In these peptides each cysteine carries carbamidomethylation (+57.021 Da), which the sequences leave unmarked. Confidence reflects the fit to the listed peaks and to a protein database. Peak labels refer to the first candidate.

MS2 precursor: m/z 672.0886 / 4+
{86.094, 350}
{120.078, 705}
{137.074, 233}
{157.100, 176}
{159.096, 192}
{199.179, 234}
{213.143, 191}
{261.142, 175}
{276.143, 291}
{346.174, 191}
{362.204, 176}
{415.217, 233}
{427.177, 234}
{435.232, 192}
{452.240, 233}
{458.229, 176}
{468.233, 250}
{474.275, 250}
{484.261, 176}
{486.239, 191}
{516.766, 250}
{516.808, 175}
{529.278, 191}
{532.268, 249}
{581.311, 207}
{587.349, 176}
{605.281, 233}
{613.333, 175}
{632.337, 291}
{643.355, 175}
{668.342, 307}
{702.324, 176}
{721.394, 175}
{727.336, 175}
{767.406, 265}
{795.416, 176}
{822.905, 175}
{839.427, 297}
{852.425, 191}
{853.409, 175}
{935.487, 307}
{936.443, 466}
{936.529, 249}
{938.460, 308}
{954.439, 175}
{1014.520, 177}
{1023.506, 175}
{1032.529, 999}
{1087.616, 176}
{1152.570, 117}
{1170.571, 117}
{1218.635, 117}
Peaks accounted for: 1032.529 = y_10, 120.078 = Imm-F, 86.094 = Imm-L/I, 935.487 = y_9, 516.766 = y_10++, 468.233 = y_9++, 452.240 = y_4, 346.174 = int PTF, 1014.520 = y_10-H2O, 362.204 = b_3, 613.333 = b_6-H2O, 822.905 = y_15-H2O++, 1023.506 = b_10, 1152.570 = b_11-H2O, 1170.571 = b_11
First choice: LFTAPTFTGSFLSPWPPAVTDASFK (confidence 0.90)
Formula: C130H185N27O35
Precursor error: -10.2 ppm
Share of listed intensity explained: 35%
Species: Homo sapiens
Stretches of unproven order: L1-T3, A4-S10, L12-W15, P17-D21, A22-K25

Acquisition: The sample under study is from Homo sapiens. Experimental condition: material: induced pluripotent stem cells; strain: 32R1-P32. Digestion enzyme: trypsin. The mass spectrometer was TripleTOF 5600.